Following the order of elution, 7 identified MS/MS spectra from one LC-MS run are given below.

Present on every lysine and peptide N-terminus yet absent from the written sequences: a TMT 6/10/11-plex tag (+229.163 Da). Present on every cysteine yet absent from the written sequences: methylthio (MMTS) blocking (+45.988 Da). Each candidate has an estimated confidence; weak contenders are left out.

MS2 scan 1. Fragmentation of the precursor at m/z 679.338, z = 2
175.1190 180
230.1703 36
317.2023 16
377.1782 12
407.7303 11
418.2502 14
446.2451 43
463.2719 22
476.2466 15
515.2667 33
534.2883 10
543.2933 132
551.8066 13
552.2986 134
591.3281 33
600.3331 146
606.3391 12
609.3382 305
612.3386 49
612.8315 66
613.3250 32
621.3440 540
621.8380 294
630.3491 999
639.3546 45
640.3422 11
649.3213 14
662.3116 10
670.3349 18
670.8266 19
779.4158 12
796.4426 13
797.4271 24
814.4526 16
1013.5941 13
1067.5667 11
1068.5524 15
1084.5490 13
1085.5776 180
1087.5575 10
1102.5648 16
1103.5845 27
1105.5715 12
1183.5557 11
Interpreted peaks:
y1	175.1190
intact tag	230.1703
b1	317.2023
y3	377.1782
y7-H3PO4++	407.7303
a2	418.2502
b2	446.2451
y4	476.2466
b3-H3PO4	515.2667
b8-H3PO4++	543.2933
precursor-H3PO4++	630.3491
precursor-H2O++	670.3349
precursor-NH3++	670.8266
y7-H3PO4	814.4526
b8-H3PO4	1085.5776
b8	1183.5557
Proposed sequence: SES[Phospho]LRVSDR [0.99]
Mods: phosphorylation on S3 | Theoretical neutral mass: 1356.6601 Da | Matched intensity: 48% | Bonds covered: 5 of 8

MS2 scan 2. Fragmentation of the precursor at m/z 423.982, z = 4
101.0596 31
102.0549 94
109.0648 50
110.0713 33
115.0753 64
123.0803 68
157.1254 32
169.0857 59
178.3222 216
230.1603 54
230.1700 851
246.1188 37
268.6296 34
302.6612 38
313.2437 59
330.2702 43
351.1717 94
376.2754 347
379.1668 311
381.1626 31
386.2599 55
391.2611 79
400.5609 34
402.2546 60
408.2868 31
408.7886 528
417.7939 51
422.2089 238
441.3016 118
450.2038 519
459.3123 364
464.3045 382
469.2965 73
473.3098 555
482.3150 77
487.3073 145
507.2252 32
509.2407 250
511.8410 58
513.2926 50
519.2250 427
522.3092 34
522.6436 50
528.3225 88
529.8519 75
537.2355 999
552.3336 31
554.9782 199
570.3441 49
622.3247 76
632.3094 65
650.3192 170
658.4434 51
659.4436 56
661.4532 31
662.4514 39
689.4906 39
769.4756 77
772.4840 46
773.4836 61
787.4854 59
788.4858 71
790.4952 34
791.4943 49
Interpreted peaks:
immonium E	102.0549
y2-H3PO4++	230.1603
intact tag	230.1700
a1	351.1717
y1	376.2754
b1	379.1668
y3-H3PO4++	408.7886
a2	422.2089
b2	450.2038
y2-H3PO4	459.3123
internal-EK-H2O	469.2965
y4-H3PO4++	473.3098
internal-EK	487.3073
a3	509.2407
y4-H2O++	513.2926
b3-H2O	519.2250
y5-H3PO4++	529.8519
b3	537.2355
a4	622.3247
b4-H2O	632.3094
b4	650.3192
Proposed sequence: CASLEKT[Phospho]K [0.99]
Mods: phosphorylation on T7 | Theoretical neutral mass: 1691.8960 Da | Matched intensity: 69% | Bonds covered: 5 of 7

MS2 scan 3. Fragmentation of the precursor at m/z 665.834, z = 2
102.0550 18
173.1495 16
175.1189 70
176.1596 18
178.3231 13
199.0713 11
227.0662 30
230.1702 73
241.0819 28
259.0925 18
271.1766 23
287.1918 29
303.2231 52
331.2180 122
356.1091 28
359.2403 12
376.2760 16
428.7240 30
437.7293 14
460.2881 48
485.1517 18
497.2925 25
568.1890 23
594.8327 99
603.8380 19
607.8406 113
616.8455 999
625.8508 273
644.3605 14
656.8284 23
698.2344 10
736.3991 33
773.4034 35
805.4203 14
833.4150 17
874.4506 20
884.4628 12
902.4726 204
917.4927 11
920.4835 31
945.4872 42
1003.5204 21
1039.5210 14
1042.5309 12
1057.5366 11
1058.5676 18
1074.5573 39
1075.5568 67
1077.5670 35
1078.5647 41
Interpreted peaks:
immonium E	102.0550
y1	175.1189
intact tag	230.1702
y2-NH3	271.1766
a1	303.2231
b1	331.2180
y3	359.2403
y4	460.2881
b3-H3PO4	497.2925
precursor-H3PO4++	616.8455
b4-H3PO4	644.3605
precursor-H2O++	656.8284
y6	736.3991
b5-H3PO4	773.4034
y7-H3PO4	805.4203
b6-H3PO4	874.4506
y8-H3PO4	902.4726
b7-H3PO4	945.4872
b8-H3PO4	1058.5676
Proposed sequence: TPS[Phospho]FETALR [0.95]
Mods: phosphorylation on S3 | Theoretical neutral mass: 1329.6533 Da | Matched intensity: 62% | Bonds covered: 5 of 8

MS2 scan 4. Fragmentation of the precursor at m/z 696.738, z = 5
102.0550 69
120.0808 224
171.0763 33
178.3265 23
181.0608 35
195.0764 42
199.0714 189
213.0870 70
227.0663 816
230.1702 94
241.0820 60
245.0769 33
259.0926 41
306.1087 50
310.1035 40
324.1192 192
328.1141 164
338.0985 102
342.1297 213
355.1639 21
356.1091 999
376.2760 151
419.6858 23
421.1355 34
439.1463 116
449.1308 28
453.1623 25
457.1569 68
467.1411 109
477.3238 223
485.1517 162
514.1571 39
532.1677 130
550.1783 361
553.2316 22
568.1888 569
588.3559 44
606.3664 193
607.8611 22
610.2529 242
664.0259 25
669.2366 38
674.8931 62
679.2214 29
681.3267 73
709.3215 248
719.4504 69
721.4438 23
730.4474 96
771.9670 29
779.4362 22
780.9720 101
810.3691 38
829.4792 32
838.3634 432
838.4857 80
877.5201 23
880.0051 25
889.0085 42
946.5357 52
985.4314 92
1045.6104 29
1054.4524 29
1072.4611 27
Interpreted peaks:
immonium E	102.0550
immonium F	120.0808
intact tag	230.1702
y1	376.2760
y2	477.3238
b3	553.2316
y3-H2O	588.3559
y3	606.3664
b4	610.2529
a5	681.3267
b5	709.3215
y4	719.4504
y10-H3PO4++	730.4474
y10++	779.4362
y11-H3PO4++	780.9720
a6	810.3691
b6	838.3634
y12-H3PO4++	838.4857
y6	877.5201
y13-H3PO4++	889.0085
y7-H3PO4	946.5357
b7	985.4314
y8-H3PO4	1045.6104
b8-H2O	1054.4524
b8	1072.4611
Proposed sequence: SCSGVEFSTSGSSNTDTGKVS[Phospho]GTLETK [0.95]
Mods: phosphorylation on S21 | Theoretical neutral mass: 3478.6453 Da | Matched intensity: 35% | Bonds covered: 12 of 26

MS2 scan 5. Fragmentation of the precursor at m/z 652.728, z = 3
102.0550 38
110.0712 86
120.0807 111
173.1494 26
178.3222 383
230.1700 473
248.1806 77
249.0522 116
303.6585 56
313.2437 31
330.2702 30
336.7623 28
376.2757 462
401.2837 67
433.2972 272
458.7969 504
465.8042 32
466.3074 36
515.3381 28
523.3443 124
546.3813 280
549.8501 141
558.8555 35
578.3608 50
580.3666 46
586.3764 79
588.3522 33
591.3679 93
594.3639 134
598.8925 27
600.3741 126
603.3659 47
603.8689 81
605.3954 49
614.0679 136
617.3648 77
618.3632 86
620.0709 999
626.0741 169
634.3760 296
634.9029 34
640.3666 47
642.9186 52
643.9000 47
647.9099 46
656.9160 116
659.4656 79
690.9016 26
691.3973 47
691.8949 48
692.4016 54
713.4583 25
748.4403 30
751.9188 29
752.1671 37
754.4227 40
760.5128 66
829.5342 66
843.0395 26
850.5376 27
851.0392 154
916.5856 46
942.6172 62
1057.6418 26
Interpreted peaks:
intact tag	230.1700
y1	376.2757
b3++	401.2837
y2	433.2972
b4++	458.7969
b5++	515.3381
y3	546.3813
b6-H3PO4++	549.8501
b7-H3PO4++	600.3741
precursor-H3PO4+++	620.0709
b8-H3PO4++	656.9160
y4	659.4656
b9-H3PO4++	713.4583
y5	760.5128
y6-H3PO4	829.5342
b4	916.5856
y7-H3PO4	942.6172
y8-H3PO4	1057.6418
Proposed sequence: KLTDIS[Phospho]TIIGK [0.98]
Mods: phosphorylation on S6 | Theoretical neutral mass: 1955.1677 Da | Matched intensity: 53% | Bonds covered: 8 of 10

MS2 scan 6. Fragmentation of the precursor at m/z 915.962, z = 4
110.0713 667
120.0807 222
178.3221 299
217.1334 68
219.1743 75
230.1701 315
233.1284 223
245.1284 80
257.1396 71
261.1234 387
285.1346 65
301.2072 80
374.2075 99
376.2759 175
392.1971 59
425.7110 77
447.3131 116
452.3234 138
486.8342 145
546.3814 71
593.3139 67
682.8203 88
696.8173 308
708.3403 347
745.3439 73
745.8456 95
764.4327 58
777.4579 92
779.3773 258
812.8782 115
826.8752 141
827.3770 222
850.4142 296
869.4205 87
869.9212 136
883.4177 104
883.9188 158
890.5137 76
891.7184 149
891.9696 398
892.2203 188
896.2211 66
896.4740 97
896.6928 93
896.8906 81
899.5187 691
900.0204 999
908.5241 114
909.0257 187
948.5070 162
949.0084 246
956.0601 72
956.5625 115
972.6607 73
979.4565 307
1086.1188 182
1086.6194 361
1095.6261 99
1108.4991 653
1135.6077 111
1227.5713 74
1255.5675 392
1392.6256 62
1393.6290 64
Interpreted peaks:
immonium H	110.0713
immonium F	120.0807
internal-PF-CO	217.1334
intact tag	230.1701
internal-PY-CO	233.1284
internal-PF	245.1284
internal-FH-CO	257.1396
internal-PY	261.1234
internal-FH	285.1346
b1	301.2072
internal-PYI	374.2075
y1	376.2759
internal-PFF	392.1971
y2	447.3131
y4++	452.3234
y5-H3PO4++	486.8342
y3	546.3814
b3	593.3139
b10++	696.8173
b4	708.3403
b11++	745.3439
b11++ isotope	745.8456
y10-H3PO4++	777.4579
b5	779.3773
b12++	826.8752
b12++ isotope	827.3770
b6	850.4142
b13++	883.4177
b13++ isotope	883.9188
y12-H3PO4++	899.5187
y12-H3PO4++ isotope	900.0204
y12++	948.5070
y12++ isotope	949.0084
y13-H3PO4++	956.0601
y13-H3PO4++ isotope	956.5625
y5-H3PO4	972.6607
b7	979.4565
y15-H3PO4++	1086.1188
y15-H3PO4++ isotope	1086.6194
b8	1108.4991
a9	1227.5713
b9	1255.5675
b10	1392.6256
b10 isotope	1393.6290
Proposed sequence: AYEDAAEEFHPYIPFFATFDS[Phospho]KVAK [0.99]
Mods: phosphorylation on S21 | Theoretical neutral mass: 3659.8198 Da | Matched intensity: 79% | Bonds covered: 16 of 24

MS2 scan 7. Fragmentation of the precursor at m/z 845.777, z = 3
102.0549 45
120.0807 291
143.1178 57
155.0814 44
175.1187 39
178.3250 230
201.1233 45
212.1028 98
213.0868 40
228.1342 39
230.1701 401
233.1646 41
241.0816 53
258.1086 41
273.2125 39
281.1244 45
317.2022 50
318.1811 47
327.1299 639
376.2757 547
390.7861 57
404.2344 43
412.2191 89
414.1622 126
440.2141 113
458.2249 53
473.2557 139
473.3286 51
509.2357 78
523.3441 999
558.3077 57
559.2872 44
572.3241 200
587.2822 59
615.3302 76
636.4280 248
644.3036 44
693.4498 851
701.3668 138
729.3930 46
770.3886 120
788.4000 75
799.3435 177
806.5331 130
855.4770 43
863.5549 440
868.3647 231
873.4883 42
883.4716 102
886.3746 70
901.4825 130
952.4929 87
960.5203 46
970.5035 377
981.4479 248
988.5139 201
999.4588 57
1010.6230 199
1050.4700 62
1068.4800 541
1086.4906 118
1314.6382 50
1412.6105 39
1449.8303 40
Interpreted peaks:
immonium E	102.0549
immonium F	120.0807
internal-PG	155.0814
internal-SL	201.1233
internal-PGG	212.1028
internal-GLG	228.1342
intact tag	230.1701
b1	317.2022
internal-LFG	318.1811
internal-PGGD	327.1299
y1	376.2757
b2	404.2344
internal-PGGDL	440.2141
b3-H3PO4	473.2557
y2	523.3441
b4-H3PO4	572.3241
internal-PGGDLF	587.2822
y3	636.4280
y4	693.4498
b5-H3PO4	701.3668
b6-H3PO4	788.4000
b5	799.3435
y5	806.5331
y6	863.5549
b6-H2O	868.3647
b6	886.3746
b7-H3PO4	901.4825
b7-H2O	981.4479
b8-H3PO4	988.5139
b7	999.4588
y7	1010.6230
b8-H2O	1068.4800
b8	1086.4906
b12-H3PO4	1314.6382
b12	1412.6105
y12	1449.8303
Proposed sequence: SSS[Phospho]VESLSPGGDLFGLGIFK [0.95]
Mods: phosphorylation on S3 | Theoretical neutral mass: 2534.3075 Da | Matched intensity: 78% | Bonds covered: 14 of 19

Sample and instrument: Taxon: Mus musculus. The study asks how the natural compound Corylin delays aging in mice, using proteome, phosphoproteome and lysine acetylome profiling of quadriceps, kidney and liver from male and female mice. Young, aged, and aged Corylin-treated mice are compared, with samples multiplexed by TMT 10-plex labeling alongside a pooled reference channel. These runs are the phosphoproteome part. Sample conditions: strain: C57BL/6J; material: quadriceps muscle; extract: TiO2 phosphopeptide enrichment (acetyl-lysine flow-through); sex: male; mixed groups: young, aged, aged + Corylin, pooled reference. Enzyme used for proteolysis: trypsin. Instrument of acquisition: Orbitrap Fusion Lumos.